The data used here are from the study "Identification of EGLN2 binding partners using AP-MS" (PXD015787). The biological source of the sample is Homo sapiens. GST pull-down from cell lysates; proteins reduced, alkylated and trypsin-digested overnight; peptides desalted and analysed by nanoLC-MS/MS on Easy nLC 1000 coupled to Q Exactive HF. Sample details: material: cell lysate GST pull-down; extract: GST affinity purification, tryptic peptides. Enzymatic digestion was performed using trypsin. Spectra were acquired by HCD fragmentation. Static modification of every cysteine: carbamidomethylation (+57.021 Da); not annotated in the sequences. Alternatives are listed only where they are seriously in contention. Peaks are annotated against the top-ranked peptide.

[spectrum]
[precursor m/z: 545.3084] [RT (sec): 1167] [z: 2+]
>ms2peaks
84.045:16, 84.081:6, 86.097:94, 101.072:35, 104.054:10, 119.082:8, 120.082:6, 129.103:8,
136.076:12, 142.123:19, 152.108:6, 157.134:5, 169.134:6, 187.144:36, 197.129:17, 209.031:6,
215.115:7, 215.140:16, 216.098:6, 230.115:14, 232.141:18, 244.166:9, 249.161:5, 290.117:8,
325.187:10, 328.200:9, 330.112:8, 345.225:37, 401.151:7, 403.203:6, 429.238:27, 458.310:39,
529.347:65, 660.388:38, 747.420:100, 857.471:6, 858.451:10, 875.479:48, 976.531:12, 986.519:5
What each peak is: nothing assigned
Peptide candidates: none found